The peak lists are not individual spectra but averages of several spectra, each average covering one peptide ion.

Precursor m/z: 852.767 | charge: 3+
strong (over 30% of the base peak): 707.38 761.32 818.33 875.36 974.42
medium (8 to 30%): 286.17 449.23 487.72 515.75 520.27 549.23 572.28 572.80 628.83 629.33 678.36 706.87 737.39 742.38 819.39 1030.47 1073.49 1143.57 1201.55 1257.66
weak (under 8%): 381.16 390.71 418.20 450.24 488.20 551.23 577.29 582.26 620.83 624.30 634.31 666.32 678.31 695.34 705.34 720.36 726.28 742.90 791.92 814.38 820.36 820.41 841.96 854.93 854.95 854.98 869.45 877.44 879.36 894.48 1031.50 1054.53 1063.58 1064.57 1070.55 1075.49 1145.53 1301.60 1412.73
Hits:
1. TALYAGGANPNLLVGAVVGGPDMQDR (confidence 0.99)
Modifications: none
Elemental formula: C110H178N32O36S
Calculated mass: 2555.2802 Da
Explained intensity: 54%
Cleavages seen: 18 of 25
Residues whose order the peaks leave open: T1-L3, P10-N11, L13-V14, P21-D22, Q24-R26
Fragment annotation: 418.20 is y3, 549.23 is y4, 761.32 is y6, 381.16 is y6^2, 818.33 is y7, 875.36 is y8, 974.42 is y9, 487.72 is y9^2, 1073.49 is y10, 1201.55 is y12, 869.45 is y17^2, 1054.53 is y22^2, 286.17 is b3, 449.23 is b4, 520.27 is b5, 577.29 is b6, 634.31 is b7, 705.34 is b8, 819.39 is b9, 1030.47 is b11, 1143.57 is b12, 1412.73 is b15

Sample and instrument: Biological source: Zea mays. Fragmented using CID.